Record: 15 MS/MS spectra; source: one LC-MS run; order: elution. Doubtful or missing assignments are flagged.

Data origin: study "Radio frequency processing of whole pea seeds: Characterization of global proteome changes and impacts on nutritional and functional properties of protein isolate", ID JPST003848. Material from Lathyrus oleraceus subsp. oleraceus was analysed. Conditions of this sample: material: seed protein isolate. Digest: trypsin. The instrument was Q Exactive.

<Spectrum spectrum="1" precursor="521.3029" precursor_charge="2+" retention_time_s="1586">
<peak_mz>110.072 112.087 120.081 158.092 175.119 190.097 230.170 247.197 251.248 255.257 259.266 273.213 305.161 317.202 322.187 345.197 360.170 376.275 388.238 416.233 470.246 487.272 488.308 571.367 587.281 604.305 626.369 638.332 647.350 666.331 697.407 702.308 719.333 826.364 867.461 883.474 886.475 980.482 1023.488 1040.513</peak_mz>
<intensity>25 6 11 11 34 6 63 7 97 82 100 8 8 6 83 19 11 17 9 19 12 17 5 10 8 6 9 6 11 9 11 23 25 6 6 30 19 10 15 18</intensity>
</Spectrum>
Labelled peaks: -
Possible sequences: no reliable match
Measured neutral mass: 1040.591 Da

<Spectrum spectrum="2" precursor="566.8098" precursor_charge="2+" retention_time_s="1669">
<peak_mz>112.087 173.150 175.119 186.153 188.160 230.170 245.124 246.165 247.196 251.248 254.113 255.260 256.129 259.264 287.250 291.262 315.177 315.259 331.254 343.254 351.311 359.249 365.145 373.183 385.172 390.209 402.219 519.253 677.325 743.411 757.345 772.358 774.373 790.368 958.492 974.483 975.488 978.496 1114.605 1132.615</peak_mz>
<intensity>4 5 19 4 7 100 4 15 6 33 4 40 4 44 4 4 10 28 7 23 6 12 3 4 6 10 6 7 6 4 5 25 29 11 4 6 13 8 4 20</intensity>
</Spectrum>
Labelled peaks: imm(R-NH3) at 112.087, y1 at 175.119, cleaved tag at 230.170, y2-NH3 at 245.124, a1 at 315.259, b1 at 343.254, y3-NH3 at 373.183, y3 at 390.209, y4 at 519.253, y6 at 677.325, b5 at 743.411, y7-H2O at 772.358, y7 at 790.368, prec at 1132.615
Possible sequences:
1. (+229.16)-IP(+15.99)GTEQSR | 0.70
Measured neutral mass: 1131.605 Da

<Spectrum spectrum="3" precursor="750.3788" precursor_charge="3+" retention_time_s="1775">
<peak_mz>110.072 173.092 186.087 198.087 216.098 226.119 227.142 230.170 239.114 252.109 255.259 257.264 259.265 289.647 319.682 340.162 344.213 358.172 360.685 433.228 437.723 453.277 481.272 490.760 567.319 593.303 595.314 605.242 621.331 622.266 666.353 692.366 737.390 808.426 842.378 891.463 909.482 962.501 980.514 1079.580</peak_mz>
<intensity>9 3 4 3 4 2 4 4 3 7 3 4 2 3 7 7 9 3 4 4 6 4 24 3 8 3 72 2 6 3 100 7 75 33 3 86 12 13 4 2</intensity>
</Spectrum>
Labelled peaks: imm(H) at 110.072, internal AT at 173.092, internal NA at 186.087, internal NT-H2O at 198.087, internal NT at 216.098, cleaved tag at 230.170, internal HT at 239.114, internal HN at 252.109, b3-NH3 2+ at 289.647, y3-H2O at 340.162, b1 at 344.213, y3 at 358.172, b5-NH3 2+ at 360.685, a2 at 453.277, b2 at 481.272, b8 2+ at 490.760, a3 at 567.319, b3 at 595.314, b4 at 666.353, b5 at 737.390, b6 at 808.426, y8 at 842.378, b7-H2O at 891.463, b7 at 909.482, b8-H2O at 962.501, b8 at 980.514, b9 at 1079.580
Possible sequences:
1. (+229.16)-NHNAAATAVNTLGQGQNHTT | 0.99
Monoisotopic mass: 2248.1148 Da; Backbone bonds with an ion: 11 of 19; Measured neutral mass: 2248.115 Da; Order not shown by the fragments: N10-L12, G13-N17, H18-T20

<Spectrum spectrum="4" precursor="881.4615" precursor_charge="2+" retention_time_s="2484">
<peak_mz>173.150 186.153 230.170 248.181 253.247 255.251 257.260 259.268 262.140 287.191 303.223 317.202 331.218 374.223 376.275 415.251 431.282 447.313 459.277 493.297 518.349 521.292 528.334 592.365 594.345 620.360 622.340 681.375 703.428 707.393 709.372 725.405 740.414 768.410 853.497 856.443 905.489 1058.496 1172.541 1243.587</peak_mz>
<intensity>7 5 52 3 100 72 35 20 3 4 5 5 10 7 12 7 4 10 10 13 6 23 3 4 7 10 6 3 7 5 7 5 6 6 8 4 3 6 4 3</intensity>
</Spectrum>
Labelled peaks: cleaved tag at 230.170, a1 at 303.223, b1 at 331.218, y1 at 376.275, a2 at 431.282, y2 at 447.313, b2 at 459.277, y3 at 518.349, a3 at 594.345, b3 at 622.340, a4 at 681.375, y5 at 703.428, b4 at 709.372, b5 at 856.443, y7 at 905.489, b7 at 1058.496, b8 at 1172.541, b9 at 1243.587
Possible sequences:
1. (+229.16)-TQYSFSDNAAAK(+229.16) as its M+1 isotope | 0.99
Monoisotopic mass: 1759.9147 Da; Backbone bonds with an ion: 10 of 11; Measured neutral mass: 1760.908 Da (M+1 peak); Order not shown by the fragments: S6-D7

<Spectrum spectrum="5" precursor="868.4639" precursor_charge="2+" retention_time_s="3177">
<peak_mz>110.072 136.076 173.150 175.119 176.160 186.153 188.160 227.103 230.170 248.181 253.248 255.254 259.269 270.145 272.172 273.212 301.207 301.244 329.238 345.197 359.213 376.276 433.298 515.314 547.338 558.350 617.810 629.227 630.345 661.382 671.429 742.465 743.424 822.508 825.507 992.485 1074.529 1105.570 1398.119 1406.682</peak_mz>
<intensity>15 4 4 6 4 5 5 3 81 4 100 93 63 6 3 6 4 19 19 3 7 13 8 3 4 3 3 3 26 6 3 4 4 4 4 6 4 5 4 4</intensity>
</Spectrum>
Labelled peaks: cleaved tag at 230.170, a1 at 301.244, b1 at 329.238, y1 at 376.276, y2 at 433.298, b2 at 515.314, y3 at 547.338, b3 at 630.345, y4 at 661.382, b4 at 743.424, y7 at 992.485, b7 at 1074.529, y8 at 1105.570, y10 at 1406.682
Possible sequences:
1. (+229.16)-VWDISEDNNGK(+229.16) as its M+1 isotope | 0.99
Monoisotopic mass: 1733.8990 Da; Backbone bonds with an ion: 8 of 10; Protein match: Actin-interacting protein 1-2 (KIW84_070124, A0A9D4VGM4); Measured neutral mass: 1734.913 Da (M+1 peak); Order not shown by the fragments: S5-D7

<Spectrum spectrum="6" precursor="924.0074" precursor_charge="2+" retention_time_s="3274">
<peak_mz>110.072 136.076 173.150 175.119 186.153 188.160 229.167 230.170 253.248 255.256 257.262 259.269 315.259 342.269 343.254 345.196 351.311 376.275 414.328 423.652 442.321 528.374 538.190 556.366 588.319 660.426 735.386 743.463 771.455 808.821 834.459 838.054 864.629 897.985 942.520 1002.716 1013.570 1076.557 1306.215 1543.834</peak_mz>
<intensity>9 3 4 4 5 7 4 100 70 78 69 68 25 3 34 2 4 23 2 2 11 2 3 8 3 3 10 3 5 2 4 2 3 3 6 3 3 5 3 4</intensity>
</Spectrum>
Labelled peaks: cleaved tag at 230.170, a1 at 315.259, b1 at 343.254, y1 at 376.275, a2 at 414.328, b2 at 442.321, a3 at 528.374, b3 at 556.366, y3 at 588.319, y4 at 735.386, a5 at 743.463, b5 at 771.455, y5 at 834.459, b7 at 942.520, y8 at 1076.557
Possible sequences:
1. (+229.16)-IVNSQGNAVFD(-18.01)DK(+229.16) | 0.45
2. (+229.16)-IVNSQGNAVFDD(-18.01)K(+229.16) | 0.45
Same sequence; the site is what is uncertain.
Protein match: Cupin type-1 domain-containing protein (KIW84_061704, A0A9D4W4Y0); Measured neutral mass: 1846.000 Da

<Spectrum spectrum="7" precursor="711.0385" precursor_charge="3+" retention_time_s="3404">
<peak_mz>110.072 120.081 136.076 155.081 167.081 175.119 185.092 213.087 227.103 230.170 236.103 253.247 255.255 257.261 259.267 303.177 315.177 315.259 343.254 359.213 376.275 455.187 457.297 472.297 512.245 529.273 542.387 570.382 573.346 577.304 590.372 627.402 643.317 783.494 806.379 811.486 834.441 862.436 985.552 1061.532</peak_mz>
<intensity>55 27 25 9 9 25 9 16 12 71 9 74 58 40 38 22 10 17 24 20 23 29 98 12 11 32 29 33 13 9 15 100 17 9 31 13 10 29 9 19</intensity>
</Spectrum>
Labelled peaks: imm(H) at 110.072, cleaved tag at 230.170, a1 at 315.259, b1 at 343.254, y1 at 376.275, b3 at 577.304, y5 at 834.441, b6 at 862.436, b8 at 1061.532
Possible sequences:
1. [+229.1629]-ICMLGDAQHVEEAEK[+229.1629] | 0.70
Measured neutral mass: 2130.094 Da

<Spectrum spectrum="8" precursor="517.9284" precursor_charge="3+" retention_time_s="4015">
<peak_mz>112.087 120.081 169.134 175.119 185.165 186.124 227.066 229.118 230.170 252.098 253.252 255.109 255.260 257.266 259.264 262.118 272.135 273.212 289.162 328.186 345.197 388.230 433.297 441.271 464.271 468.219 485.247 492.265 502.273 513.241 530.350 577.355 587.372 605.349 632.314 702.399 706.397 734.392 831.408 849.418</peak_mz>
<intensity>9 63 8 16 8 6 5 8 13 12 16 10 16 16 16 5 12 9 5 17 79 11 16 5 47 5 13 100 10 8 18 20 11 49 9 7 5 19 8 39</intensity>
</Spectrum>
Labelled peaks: imm(R-NH3) at 112.087, imm(F) at 120.081, y1 at 175.119, cleaved tag at 230.170, y2-NH3 at 272.135, y2 at 289.162, b1 at 345.197, y3 at 388.230, a2 at 464.271, y4-NH3 at 468.219, y4 at 485.247, b2 at 492.265, a3 at 577.355, b3 at 605.349, y5 at 632.314, a4 at 706.397, b4 at 734.392, b5-H2O at 831.408, b5 at 849.418
Possible sequences:
1. (+229.16)-DFLEDAFN(-17.03)VNR | 0.65
2. (+229.16)-DFLEDAFNVN(-17.03)R | 0.05
Same sequence; the site is what is uncertain.
Measured neutral mass: 1550.763 Da

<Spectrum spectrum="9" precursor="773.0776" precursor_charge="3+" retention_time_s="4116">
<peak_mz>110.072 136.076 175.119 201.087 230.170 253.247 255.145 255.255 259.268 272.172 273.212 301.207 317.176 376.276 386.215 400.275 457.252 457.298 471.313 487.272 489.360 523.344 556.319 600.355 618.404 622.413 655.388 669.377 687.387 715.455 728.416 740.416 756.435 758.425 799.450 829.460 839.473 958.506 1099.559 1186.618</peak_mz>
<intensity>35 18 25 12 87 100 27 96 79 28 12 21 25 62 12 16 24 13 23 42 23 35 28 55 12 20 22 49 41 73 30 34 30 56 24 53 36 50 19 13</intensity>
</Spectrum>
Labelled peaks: y1 at 175.119, internal AE at 201.087, cleaved tag at 230.170, y2-NH3 at 255.145, y2 at 272.172, a1 at 273.212, b1 at 301.207, y3 at 386.215, y4 at 457.252, b3 at 487.272, y5 at 556.319, b4 at 600.355, y6 at 655.388, b5-H2O at 669.377, b5 at 687.387, b6-H2O at 740.416, y7 at 756.435, b6 at 758.425, b7 at 829.460, y8-CH4SO at 839.473, b8 at 958.506, b10 at 1186.618
Possible sequences:
1. (+229.16)-AGELSAAELDNLM(+15.99)TVVANPR as its M+1 isotope | 0.90
2. (+229.16)-AGELSAAELENVM(+15.99)TVVANPR as its M+1 isotope | 0.10
Another sequence also explains some of the peaks.
Monoisotopic mass: 2315.1994 Da; Backbone bonds with an ion: 15 of 19; Measured neutral mass: 2316.211 Da (M+1 peak); Order not shown by the fragments: G2-E3, L9-D10, N11-M13

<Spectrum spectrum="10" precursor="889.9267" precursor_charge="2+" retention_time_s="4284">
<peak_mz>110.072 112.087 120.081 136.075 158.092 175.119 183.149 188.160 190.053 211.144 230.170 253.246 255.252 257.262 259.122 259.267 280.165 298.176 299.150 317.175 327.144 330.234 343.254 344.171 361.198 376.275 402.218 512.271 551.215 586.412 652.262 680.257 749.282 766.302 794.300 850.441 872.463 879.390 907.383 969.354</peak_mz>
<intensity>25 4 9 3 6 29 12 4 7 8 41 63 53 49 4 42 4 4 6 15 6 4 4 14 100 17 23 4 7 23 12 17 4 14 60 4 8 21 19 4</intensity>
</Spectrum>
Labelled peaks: imm(R-NH3) at 112.087, y1-NH3 at 158.092, y1 at 175.119, cleaved tag at 230.170, internal PLS-H2O at 280.165, internal PLS at 298.176, y2-NH3 at 344.171, y2 at 361.198, b2 at 402.218, internal PLSVD at 512.271, b3 at 551.215, a4 at 652.262, b4 at 680.257, a5 at 766.302, b5 at 794.300, y7 at 872.463, a6 at 879.390, b6 at 907.383
Possible sequences:
1. [+229.1629]-GDC[+45.9877]ENLPLSVDWR | 0.90
Protein match: Uncharacterized protein (KIW84_071809, A0A9D4VK09); Measured neutral mass: 1777.839 Da

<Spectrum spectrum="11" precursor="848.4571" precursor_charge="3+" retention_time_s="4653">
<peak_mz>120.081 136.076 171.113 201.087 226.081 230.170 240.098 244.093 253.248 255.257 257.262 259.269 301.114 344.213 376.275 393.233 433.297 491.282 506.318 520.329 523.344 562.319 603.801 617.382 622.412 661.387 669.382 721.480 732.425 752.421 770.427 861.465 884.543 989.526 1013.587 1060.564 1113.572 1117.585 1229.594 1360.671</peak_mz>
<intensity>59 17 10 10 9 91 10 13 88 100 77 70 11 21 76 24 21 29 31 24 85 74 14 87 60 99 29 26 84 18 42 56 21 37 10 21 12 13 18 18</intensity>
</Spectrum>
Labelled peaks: imm(F) at 120.081, imm(Y) at 136.076, internal AV at 171.113, internal AE at 201.087, internal NE-H2O at 226.081, cleaved tag at 230.170, internal NE at 244.093, internal GNE at 301.114, b1 at 344.213, y1 at 376.275, b2 at 491.282, y2-NH3 at 506.318, y2 at 523.344, b3 at 562.319, y3 at 622.412, b4 at 661.387, y4 at 721.480, b5 at 732.425, b6 at 861.465, y5 at 884.543, b7 at 989.526, y6 at 1013.587, b8 at 1060.564, b9 at 1117.585, b11 at 1360.671
Possible sequences:
1. (+229.16)-NFAVAEQAGNEGLEYVVFK(+229.16) | 0.99
Monoisotopic mass: 2542.3473 Da; Backbone bonds with an ion: 16 of 18; Protein match: Cupin type-1 domain-containing protein (KIW84_032049, A0A9D4XTC5); Measured neutral mass: 2542.349 Da; Order not shown by the fragments: N10-E11, G12-L13

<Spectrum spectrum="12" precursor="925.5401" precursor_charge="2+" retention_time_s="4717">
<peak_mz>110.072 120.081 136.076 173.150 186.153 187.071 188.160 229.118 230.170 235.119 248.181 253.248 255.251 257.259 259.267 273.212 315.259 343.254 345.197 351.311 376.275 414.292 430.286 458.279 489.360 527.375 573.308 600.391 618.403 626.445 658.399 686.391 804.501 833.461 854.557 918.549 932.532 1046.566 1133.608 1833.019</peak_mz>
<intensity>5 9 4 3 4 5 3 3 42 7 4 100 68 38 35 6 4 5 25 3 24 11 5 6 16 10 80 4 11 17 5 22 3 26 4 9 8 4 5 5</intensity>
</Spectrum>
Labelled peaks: imm(F) at 120.081, cleaved tag at 230.170, b1 at 345.197, y1 at 376.275, a2 at 430.286, b2 at 458.279, y2 at 489.360, b3 at 573.308, y3-H2O at 600.391, y3 at 618.403, a4 at 658.399, b4 at 686.391, y5 at 804.501, b5 at 833.461, y6 at 918.549, b6 at 932.532, b7 at 1046.566, b8 at 1133.608
Possible sequences:
1. (+229.16)-DLDIFVNSVEIK(+229.16) | 0.99
Monoisotopic mass: 1849.0603 Da; Backbone bonds with an ion: 11 of 11; Measured neutral mass: 1849.066 Da; Order not shown by the fragments: none

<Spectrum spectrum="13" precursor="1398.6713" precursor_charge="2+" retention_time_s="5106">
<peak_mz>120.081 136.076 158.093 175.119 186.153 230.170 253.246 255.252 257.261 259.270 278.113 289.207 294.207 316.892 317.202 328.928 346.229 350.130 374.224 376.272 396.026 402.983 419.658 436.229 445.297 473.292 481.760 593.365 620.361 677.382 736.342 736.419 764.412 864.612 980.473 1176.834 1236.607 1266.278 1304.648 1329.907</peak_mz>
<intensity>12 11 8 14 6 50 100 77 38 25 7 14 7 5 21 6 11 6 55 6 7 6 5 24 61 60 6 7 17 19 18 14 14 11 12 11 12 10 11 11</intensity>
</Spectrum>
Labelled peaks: imm(F) at 120.081, imm(Y) at 136.076, y1-NH3 at 158.093, y1 at 175.119, cleaved tag at 230.170, internal YN at 278.113, a1 at 289.207, b1 at 317.202, a2 at 346.229, b2 at 374.224, y4 at 436.229, a3 at 445.297, b3 at 473.292, b4 at 620.361, b5 at 677.382, y7 at 736.342, a6 at 736.419, b6 at 764.412
Possible sequences:
1. (+229.16)-SGVFGSYNYDELIGSLEGNEGFGR | 0.90
Monoisotopic mass: 2795.3241 Da; Backbone bonds with an ion: 9 of 23; Protein match: Alpha-1,4 glucan phosphorylase (KIW84_011729, A0A9D5BFS4); Measured neutral mass: 2795.328 Da; Order not shown by the fragments: Y7-E17, G18-E20, G21-G23

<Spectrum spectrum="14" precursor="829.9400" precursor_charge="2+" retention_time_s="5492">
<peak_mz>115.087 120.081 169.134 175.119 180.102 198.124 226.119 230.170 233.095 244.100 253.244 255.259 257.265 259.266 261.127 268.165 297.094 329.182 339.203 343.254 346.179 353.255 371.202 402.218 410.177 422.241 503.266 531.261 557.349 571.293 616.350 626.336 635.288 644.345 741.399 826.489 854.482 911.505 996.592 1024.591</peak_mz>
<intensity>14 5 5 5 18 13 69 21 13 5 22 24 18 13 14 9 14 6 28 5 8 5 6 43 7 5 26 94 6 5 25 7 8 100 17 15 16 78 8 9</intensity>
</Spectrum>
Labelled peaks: internal PQ-CO at 198.124, internal PQ at 226.119, cleaved tag at 230.170, y2-CH4SO at 233.095, internal LM(+15.99) at 261.127, internal PLG at 268.165, y2 at 297.094, internal IPQ at 339.203, y3-CH4SO at 346.179, b2 at 402.218, y3 at 410.177, a3 at 503.266, b3 at 531.261, y5-CH4SO at 571.293, a4 at 616.350, b4-H2O at 626.336, y5 at 635.288, b4 at 644.345, b5 at 741.399, a6 at 826.489, b6 at 854.482, b7 at 911.505, a8 at 996.592, b8 at 1024.591
Possible sequences:
1. (+229.16)-GDELPLGIPQLM(+15.99)M | 0.90
2. (+229.16)-GDELPLGIPQLMM(+15.99) | 0.05
Same sequence; the site is what is uncertain.
Monoisotopic mass: 1657.8622 Da; Backbone bonds with an ion: 9 of 12; Protein match: Oil body-associated protein 1A (KIW84_052913, A0A9D4WRN6); Measured neutral mass: 1657.865 Da; Order not shown by the fragments: G1-D2, P9-Q10, M12-M13

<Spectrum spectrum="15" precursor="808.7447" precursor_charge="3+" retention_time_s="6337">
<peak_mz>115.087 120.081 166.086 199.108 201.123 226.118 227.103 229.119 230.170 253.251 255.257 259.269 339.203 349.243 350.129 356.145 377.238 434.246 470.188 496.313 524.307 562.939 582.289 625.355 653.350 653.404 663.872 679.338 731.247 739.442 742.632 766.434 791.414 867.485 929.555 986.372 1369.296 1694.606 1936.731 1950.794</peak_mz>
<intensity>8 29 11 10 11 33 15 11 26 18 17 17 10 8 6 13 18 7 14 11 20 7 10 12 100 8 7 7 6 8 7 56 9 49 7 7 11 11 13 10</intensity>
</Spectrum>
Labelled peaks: imm(F) at 120.081, y1 at 166.086, internal TP at 199.108, internal DL-CO at 201.123, internal PQ at 226.118, internal PE at 227.103, internal DL at 229.119, cleaved tag at 230.170, internal PQL at 339.203, a1 at 349.243, internal PEE at 356.145, b1 at 377.238, internal PEEN at 470.188, a2 at 496.313, b2 at 524.307, internal PQLQD at 582.289, a3 at 625.355, b3 at 653.350, b4 at 766.434, b5 at 867.485
Possible sequences:
1. (+229.16)-FFEITPEENPQLQDLDIF | 0.90
Monoisotopic mass: 2423.2099 Da; Backbone bonds with an ion: 6 of 17; Protein match: Cupin type-1 domain-containing protein (KIW84_056125, A0A9D5AGJ1); Measured neutral mass: 2423.212 Da; Order not shown by the fragments: P6-I17